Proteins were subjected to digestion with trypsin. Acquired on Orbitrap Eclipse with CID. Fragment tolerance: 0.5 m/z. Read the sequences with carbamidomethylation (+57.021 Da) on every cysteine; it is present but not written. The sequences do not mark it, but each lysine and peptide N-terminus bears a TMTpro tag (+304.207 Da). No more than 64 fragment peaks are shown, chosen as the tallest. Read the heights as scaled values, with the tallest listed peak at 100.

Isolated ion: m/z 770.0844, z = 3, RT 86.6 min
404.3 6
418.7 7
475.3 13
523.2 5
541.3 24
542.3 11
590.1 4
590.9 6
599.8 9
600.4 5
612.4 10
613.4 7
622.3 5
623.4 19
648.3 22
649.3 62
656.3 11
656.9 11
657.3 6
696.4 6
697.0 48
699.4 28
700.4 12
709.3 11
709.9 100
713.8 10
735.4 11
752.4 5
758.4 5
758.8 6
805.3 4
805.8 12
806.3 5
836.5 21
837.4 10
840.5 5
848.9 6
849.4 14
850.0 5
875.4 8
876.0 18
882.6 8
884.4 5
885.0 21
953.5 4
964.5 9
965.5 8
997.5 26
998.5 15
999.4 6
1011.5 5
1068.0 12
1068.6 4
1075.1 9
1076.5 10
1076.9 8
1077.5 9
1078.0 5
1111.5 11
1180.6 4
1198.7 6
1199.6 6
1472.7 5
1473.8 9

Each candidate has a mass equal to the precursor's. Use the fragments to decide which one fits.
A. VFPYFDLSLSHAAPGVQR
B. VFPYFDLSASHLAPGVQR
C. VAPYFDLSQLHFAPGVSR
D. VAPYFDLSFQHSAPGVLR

Choose D, VAPYFDLSFQHSAPGVLR. Matches among the b and y ions: 7 for A, 5 for B, 12 for C and 22 for D.

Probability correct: 99%
Fragment annotation:
mz,ion
404.3,b1
418.7,y8++
475.3,b2
541.3,y5
542.3,y5 iso1
590.9,y11-H2O++
599.8,y11++
612.4,y6
656.3,y12++
699.4,y7
700.4,y7 iso1
713.8,y13++
735.4,b4
805.8,b11++
836.5,y8
837.4,y8 iso1
849.4,b12++
875.4,b13-H2O++
882.6,b5
885.0,b13++
964.5,y9
997.5,b6
998.5,b6 iso1
1011.5,b16++
1068.0,b17++
1111.5,y10
1198.7,y11
1472.7,b10